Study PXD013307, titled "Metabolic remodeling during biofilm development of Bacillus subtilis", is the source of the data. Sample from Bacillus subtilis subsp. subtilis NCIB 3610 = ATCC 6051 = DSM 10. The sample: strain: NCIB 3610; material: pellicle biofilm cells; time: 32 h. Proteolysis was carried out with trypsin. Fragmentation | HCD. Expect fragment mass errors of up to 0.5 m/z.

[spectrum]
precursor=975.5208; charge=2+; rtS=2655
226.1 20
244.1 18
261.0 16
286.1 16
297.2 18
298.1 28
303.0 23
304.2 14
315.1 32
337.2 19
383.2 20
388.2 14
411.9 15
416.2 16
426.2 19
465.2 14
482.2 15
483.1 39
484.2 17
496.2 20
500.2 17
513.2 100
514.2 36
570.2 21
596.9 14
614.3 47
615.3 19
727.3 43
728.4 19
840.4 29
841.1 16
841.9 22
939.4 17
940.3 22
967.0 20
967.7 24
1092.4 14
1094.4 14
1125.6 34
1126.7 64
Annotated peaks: y2 +QR 303.0; y3 +I 416.2; y4 +P 513.2; y5 +T 614.3; y6 +L 727.3; y7 +I 840.4; y8 +V 939.4; y10 +GE 1125.6; b3 +QAD 315.1; b5 +QG 500.2; y2-NH3 286.1; y4-NH3 496.2; b3-NH3 298.1; b4-NH3 426.2; b5-NH3 483.1; b11-H2O 1092.4; b5-NH3 13C 484.2; y4 13C 514.2; y5 13C 615.3; y6 13C 728.4
Plausible peptides:
* QADQGPVEGEVILTPIQR: firm
Chemical formula: C84H140N24O29; Cleavages seen: 10 of 17; Precursor neutral mass: 1949.027 Da; Stretches of unproven order: Q1-D3, Q4-G5, P6-E8, G9-E10, Q17-R18